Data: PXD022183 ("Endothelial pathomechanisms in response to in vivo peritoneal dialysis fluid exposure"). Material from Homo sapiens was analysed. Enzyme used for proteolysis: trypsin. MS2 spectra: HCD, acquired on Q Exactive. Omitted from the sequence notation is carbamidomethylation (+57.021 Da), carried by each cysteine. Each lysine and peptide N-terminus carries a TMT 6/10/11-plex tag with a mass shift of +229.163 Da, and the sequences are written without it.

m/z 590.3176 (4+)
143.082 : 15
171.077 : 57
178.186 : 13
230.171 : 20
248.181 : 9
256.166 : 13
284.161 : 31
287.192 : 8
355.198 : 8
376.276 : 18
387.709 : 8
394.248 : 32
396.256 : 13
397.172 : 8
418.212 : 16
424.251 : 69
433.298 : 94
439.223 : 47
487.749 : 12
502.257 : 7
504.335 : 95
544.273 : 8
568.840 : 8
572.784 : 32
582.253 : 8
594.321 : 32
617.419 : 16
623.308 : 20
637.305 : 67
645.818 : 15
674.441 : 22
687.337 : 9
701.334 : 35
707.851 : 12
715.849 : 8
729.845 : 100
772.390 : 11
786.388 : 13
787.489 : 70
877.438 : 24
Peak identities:
376.276: y1 +K
433.298: y2 +G
504.335: y3 +A
617.419: y4 +L
674.441: y5 +G
787.489: y6 +P(ox)
394.248: y6++
287.192: b1 +G
424.251: b2 +H
594.321: b4 +P(ox)G
877.438: b7 +P(ox)P(ox)G
439.223: b7++
487.749: b8++ +P
544.273: b9++ +P(ox)
572.784: b10++ +G
637.305: b11++ +E
701.334: b12++ +Q
729.845: b13++ +G
786.388: b14++ +L
396.256: a2
143.082: int P(ox)G-CO
171.077: int P(ox)G
284.161: int GLP(ox)
355.198: int P(ox)GLA
397.172: int P(ox)GP(ox)P(ox)
582.253: int PP(ox)GEQG
230.171: tag ion
Suggested sequence: GHP(ox)GP(ox)P(ox)GPP(ox)GEQGLP(ox)GLAGK
Chance of being right: 0.70
Other contenders: nothing close